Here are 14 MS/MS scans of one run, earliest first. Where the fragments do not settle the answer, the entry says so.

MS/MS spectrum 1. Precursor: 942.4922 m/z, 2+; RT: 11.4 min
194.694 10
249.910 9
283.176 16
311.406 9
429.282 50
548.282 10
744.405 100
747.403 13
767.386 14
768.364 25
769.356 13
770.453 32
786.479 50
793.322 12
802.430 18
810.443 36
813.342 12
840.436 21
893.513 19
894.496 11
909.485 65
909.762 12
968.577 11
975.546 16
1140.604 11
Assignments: -
Candidate sequences: not identified
Observed mass: 1882.970 Da

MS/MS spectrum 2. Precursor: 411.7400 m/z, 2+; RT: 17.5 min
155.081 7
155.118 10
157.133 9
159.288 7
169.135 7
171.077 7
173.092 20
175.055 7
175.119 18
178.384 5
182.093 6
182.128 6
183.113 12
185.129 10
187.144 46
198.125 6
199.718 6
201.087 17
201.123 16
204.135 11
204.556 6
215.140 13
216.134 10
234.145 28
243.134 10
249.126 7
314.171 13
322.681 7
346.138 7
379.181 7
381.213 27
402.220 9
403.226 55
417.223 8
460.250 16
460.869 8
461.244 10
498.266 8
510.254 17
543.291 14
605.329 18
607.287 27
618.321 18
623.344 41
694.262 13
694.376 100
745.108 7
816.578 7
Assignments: 234.145 y2, 381.213 y3, 510.254 y4, 623.344 y5, 694.376 y6, 216.134 y2-H2O, 605.329 y5-H2O, 182.128 b2-H2O, 183.113 b2-NH3, 403.226 parent-NH3²⁺, 157.133 AL-CO internal, 185.129 AL internal, 215.140 LE-CO internal, 243.134 LE internal, 314.171 ALE internal
Candidate sequences:
* KALEFSK (good)
Protein: Ornithine carbamoyltransferase (argF, O67607)
Position in protein: 193-199
Taxon: Aquifex aeolicus
Observed mass: 821.465 Da

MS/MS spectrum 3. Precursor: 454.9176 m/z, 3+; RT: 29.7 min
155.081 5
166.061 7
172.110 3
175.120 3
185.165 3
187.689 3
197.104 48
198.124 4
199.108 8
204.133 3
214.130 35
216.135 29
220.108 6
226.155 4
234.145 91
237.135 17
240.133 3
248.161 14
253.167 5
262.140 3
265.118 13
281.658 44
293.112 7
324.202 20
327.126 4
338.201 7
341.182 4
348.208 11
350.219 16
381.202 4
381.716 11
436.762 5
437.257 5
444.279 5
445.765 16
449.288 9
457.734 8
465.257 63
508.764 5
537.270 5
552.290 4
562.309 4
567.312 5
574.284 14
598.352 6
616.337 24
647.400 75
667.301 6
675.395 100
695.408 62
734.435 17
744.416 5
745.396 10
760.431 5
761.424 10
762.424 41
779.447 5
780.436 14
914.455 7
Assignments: 248.161 y2, 574.284 y5, 914.455 y8, 457.734 y8²⁺, 237.135 b2, 350.219 b3, 449.288 b4
Candidate sequences:
* VHLVPKDPNDTK (fair)
Observed mass: 1361.731 Da

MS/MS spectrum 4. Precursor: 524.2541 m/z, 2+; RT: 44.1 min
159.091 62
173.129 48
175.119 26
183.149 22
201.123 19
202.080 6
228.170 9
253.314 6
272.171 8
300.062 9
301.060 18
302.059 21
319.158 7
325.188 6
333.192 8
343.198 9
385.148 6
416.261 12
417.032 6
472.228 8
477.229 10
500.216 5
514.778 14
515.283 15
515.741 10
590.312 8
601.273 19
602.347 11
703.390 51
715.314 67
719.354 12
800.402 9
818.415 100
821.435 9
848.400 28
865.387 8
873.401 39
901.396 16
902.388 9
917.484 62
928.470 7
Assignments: 333.192 y2, 472.228 b3, 601.273 b4, 715.314 b5, 901.396 b6, 873.401 a6, 515.741 parent-NH3²⁺, 159.091 imm W
Candidate sequences:
* RWEENWK (tentative)
Observed mass: 1046.494 Da
Probable second peptide in the scan: KVDTWIQR (2+), giving 175.119 y1, 228.170 b2, 343.198 b3, 416.261 y3, 703.390 y5, 818.415 y6, 917.484 y7

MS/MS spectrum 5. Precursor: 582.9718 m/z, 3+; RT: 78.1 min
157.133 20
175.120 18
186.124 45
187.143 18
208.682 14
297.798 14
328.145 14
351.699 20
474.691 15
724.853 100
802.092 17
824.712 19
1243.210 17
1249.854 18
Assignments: 175.120 y1, 351.699 y5²⁺, 724.853 y11²⁺
Candidate sequences:
* LGKPEEYIDERLER (tentative)
Observed mass: 1745.894 Da

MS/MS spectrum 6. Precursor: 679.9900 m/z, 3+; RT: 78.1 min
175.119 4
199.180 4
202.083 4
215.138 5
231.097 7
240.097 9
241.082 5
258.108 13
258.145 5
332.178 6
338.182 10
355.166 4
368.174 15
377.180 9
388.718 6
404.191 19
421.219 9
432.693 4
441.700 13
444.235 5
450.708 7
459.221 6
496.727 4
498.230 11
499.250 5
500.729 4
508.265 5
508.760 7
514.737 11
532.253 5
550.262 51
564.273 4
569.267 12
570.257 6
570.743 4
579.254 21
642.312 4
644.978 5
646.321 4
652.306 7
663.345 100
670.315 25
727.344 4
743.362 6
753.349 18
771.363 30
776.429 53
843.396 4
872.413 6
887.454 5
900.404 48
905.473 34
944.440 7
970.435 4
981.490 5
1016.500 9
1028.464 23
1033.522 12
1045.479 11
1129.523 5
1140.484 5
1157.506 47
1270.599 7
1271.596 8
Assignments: -
Candidate sequences: no peptide assigned
Observed mass: 2036.948 Da

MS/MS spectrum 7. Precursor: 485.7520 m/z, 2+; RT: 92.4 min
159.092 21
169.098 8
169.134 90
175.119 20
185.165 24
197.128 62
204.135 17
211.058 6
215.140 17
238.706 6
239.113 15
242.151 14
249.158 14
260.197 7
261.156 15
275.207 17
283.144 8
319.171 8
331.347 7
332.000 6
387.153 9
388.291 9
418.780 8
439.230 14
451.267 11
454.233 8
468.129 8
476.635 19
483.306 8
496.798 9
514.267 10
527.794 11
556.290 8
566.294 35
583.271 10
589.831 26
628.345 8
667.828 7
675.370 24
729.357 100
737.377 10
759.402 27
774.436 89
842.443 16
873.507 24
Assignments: 175.119 y1, 451.267 y3, 566.294 y4, 729.357 y5, 842.443 y6, 242.151 b3
Candidate sequences:
* GAIYDYLR (good)
Protein: FliA/WhiG family RNA polymerase sigma factor (ENJ61_08530, A0A7C5Q0K8)
Position in protein: 74-81
Taxon: Aquifex aeolicus
Observed mass: 969.489 Da

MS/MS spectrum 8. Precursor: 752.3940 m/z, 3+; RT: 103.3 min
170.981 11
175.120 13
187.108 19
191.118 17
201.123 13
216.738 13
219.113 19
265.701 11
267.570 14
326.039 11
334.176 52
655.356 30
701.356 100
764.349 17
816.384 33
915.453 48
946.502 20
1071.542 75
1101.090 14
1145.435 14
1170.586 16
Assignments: -
Candidate sequences: none found
Observed mass: 2254.160 Da

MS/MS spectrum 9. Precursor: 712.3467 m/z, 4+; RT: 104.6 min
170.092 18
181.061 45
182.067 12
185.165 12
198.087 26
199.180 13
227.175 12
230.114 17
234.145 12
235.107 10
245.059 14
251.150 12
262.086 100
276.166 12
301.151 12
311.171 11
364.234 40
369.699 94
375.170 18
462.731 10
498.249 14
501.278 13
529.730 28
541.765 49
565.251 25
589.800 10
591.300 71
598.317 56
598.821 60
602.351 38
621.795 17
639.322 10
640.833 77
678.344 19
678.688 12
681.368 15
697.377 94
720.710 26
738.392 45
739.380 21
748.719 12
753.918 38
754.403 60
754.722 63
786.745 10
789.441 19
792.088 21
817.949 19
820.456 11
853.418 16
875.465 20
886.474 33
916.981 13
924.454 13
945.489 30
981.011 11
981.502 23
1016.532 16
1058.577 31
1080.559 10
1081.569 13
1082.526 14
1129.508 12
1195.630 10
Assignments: -
Candidate sequences: not identified
Observed mass: 2845.358 Da

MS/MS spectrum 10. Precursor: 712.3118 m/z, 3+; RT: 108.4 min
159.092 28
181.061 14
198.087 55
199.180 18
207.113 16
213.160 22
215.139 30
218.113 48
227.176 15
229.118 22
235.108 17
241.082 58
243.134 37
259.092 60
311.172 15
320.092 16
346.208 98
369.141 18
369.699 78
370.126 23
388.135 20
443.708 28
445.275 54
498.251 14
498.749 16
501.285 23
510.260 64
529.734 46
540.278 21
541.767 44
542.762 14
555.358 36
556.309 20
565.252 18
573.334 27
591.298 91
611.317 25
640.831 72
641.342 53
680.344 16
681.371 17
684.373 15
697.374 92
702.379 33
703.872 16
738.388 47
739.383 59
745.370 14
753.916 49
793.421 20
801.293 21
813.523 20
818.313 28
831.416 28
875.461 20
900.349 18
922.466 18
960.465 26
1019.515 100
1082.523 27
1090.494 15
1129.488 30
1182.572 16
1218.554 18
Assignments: 218.113 y2, 346.208 y3, 445.275 y4, 573.334 y5, 702.379 y6, 831.416 y7, 960.465 y8, 1218.554 y10, 818.313 b7, 556.309 y5-NH3, 684.373 y6-H2O, 801.293 b7-NH3, 900.349 b8-NH3, 370.126 EEE-H2O internal, 388.135 EEE internal, 159.092 imm W
Candidate sequences:
* MAEENGWVEEEEEQVKAQ (firm)
Protein: Ferredoxin oxidoreductase gamma subunit (forG2, O67231)
Position in protein: 213-230
Taxon: Aquifex aeolicus
Observed mass: 2133.914 Da

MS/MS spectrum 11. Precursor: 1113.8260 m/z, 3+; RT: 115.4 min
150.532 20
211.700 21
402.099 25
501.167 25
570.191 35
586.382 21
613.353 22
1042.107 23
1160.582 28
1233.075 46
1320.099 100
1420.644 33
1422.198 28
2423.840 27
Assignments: -
Candidate sequences: none found
Observed mass: 3338.456 Da

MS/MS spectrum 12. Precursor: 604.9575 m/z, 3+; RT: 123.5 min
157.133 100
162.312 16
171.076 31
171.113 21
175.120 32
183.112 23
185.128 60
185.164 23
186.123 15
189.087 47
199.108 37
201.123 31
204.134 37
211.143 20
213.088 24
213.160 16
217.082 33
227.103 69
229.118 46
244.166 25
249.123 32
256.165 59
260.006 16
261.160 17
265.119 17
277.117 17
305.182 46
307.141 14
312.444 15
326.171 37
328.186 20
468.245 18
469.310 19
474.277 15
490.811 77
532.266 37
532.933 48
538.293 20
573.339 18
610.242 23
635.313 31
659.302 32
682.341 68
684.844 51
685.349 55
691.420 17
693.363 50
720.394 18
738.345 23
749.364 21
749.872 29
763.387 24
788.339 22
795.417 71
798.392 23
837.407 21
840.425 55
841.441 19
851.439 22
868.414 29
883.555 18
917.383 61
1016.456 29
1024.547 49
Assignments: -
Candidate sequences: unidentified
Observed mass: 1811.851 Da

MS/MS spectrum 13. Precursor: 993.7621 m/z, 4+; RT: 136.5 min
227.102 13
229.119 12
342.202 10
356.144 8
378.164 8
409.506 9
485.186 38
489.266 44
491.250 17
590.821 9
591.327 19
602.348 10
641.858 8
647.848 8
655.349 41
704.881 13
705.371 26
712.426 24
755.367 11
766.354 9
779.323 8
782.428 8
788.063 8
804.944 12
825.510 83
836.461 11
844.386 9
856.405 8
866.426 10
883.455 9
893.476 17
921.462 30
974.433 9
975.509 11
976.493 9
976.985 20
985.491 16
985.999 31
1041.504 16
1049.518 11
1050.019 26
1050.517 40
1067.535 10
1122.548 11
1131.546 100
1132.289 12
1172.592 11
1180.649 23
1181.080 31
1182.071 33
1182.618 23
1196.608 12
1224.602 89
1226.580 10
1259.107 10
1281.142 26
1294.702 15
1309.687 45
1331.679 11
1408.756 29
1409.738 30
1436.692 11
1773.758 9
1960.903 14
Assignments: -
Candidate sequences: none found
Observed mass: 3971.019 Da

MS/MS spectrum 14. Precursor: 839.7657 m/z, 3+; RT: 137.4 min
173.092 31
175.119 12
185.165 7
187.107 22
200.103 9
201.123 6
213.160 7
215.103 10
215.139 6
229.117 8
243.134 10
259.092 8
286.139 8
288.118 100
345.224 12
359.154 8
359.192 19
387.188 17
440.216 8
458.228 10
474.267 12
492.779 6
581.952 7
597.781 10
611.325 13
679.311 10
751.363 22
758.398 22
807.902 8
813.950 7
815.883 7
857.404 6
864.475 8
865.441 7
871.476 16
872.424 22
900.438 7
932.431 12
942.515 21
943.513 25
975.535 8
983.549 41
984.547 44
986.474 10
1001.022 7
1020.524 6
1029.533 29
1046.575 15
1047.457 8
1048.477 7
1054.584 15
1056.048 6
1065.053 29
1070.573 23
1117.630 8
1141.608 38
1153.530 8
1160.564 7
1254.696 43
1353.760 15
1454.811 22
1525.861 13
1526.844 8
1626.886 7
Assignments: -
Candidate sequences: unassigned
Observed mass: 2516.275 Da
Some peaks fit a peptide that may have been co-isolated: TADVAGDGTTTATVLAQAIFHEGLR (3+), giving 173.092 b2, 175.119 y1, 288.118 b3, 345.224 y3, 387.188 b4, 458.228 b5, 474.267 y4, 611.325 y5, 758.398 y6, 871.476 y7, 942.515 y8, 1070.573 y9, 1141.608 y10, 1254.696 y11, 1353.760 y12, 1454.811 y13, 1626.886 y15

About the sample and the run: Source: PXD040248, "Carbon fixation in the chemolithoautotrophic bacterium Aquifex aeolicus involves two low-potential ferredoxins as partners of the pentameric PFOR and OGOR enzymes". The origin of the sample is Aquifex aeolicus. Sample details: strain: VF5; material: cells; medium: SME mineral medium with H2/CO2 and thiosulfate; time: late exponential phase; extract: soluble fraction. Proteolysis was carried out with trypsin. Note that the data were acquired on Q Exactive with HCD fragmentation.